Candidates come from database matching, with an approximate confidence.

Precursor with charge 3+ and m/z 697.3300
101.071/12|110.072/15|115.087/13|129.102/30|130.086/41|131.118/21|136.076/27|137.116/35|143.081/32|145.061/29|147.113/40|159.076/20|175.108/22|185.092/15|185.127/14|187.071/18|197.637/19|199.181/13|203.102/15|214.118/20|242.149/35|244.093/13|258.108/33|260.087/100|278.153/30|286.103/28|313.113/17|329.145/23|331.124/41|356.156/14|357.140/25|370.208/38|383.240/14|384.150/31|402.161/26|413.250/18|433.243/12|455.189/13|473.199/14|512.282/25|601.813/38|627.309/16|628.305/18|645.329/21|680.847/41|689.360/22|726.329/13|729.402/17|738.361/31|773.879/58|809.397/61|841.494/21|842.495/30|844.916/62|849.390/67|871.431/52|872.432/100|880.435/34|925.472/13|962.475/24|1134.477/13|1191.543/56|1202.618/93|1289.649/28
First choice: SGDAAAAADASPSLNREEVMK
Assignment confidence: firm
Modifications: none
Chemical formula: C84H140N26O34S
Error: -3.1 ppm
Intensity explained: 58%
Protein: Erythroid differentiation-related factor 1 (EDRF1, Q3B7T1)
Protein's organism: Homo sapiens
Measured neutral mass: 2088.968 Da
Peak annotations:
* 147.113 = y1
* 278.153 = y2
* 1202.618 = y10
* 601.813 = y10²⁺
* 1289.649 = y11
* 645.329 = y11²⁺
* 680.847 = y12²⁺
* 738.361 = y13²⁺
* 773.879 = y14²⁺
* 809.397 = y15²⁺
* 844.916 = y16²⁺
* 880.435 = y17²⁺
* 145.061 = b2
* 260.087 = b3
* 331.124 = b4
* 402.161 = b5
* 473.199 = b6
* 129.102 = y1-H2O
* 130.086 = y1-NH3
* 871.431 = y17-H2O²⁺
* 313.113 = b4-H2O
* 384.150 = b5-H2O
* 455.189 = b6-H2O
* 115.087 = internal AA-CO
* 143.081 = internal AA
* 159.076 = internal AS
* 185.092 = internal SP
* 187.071 = internal DA
* 214.118 = internal AAA
* 244.093 = internal GDA
* 258.108 = internal DAA
* 329.145 = internal DAAA

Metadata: Species sampled: Homo sapiens. Sample conditions: strain: HEK293; material: cells; extract: total proteome; method: SILAC labelling; fraction: 09. The protein sample was treated with trypsin for digestion. Fragmentation mode: HCD.